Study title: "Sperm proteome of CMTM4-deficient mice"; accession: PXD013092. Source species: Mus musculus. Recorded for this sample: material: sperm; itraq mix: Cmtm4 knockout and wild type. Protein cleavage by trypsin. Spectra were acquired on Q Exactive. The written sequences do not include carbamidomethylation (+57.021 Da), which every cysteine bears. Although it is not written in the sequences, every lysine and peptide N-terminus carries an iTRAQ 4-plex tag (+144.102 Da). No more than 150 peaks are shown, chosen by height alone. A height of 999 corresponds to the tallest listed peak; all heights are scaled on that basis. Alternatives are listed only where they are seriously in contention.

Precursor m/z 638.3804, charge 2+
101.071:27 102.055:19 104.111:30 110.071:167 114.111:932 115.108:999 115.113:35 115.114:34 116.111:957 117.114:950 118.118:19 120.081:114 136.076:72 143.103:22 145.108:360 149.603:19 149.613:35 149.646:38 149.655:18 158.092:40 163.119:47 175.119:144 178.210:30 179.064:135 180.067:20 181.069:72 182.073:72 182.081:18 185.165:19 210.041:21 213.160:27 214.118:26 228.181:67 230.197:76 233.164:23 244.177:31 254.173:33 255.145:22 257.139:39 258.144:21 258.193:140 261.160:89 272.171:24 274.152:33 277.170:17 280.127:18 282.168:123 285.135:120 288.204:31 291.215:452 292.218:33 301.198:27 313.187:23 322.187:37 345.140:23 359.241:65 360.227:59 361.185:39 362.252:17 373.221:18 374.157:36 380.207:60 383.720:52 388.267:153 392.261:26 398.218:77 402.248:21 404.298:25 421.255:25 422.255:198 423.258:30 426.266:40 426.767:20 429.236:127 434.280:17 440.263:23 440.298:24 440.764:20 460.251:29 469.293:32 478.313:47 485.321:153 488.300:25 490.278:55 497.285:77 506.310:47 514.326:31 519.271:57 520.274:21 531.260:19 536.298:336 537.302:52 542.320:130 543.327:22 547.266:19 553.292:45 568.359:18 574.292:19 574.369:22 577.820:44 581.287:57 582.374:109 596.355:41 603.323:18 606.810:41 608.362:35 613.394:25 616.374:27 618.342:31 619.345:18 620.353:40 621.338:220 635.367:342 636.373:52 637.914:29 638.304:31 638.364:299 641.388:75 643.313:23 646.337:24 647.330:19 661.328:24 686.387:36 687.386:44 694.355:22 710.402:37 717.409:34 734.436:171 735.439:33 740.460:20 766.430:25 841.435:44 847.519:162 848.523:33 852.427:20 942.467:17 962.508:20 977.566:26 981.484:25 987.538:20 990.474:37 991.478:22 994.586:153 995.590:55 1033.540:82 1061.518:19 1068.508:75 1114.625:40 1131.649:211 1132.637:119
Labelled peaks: reporter ion (115.108); reporter ion (116.111); reporter ion (117.114); reporter ion (114.111); y1 (291.215); whole tag (145.108); y4 (635.367); y3 (536.298); y2 (422.255); y5 (734.436); immonium H (110.071); y6 (847.519); y7 (994.586); b3 (542.320); b2 (429.236); b1 (282.168); immonium F (120.081); b4 (641.388); int FLV (360.227); y3-NH3 (519.271); y7 isotope (995.590); y4 isotope (636.373); y3 isotope (537.302); reporter ion (115.113); y5-NH3 (717.409); reporter ion (115.114); a1 (254.173); y1 isotope (292.218); y5 isotope (735.439); y6 isotope (848.523); y4-NH3 (618.342); a3 (514.326); y2 isotope (423.258); y7-NH3 (977.566); a4 (613.394); int VVN (313.187); b3 isotope (543.327); y3-NH3 isotope (520.274); b5 (740.460); reporter ion isotope (118.118); y4-NH3 isotope (619.345)
Proposed peptide: HFLVVNMK
Assignment confidence: secure, 99%
Mods: only the fixed ones; Formula: C54[13C]6H98N14[15N]2O12S; Calculated monoisotopic mass: 1274.7413 Da; Precursor mass error: +3.9 ppm; Intensity explained: 59%; Cleavages seen: 7 of 7; Termini: one end was not made by the enzyme; Order not fixed by the main ion series: none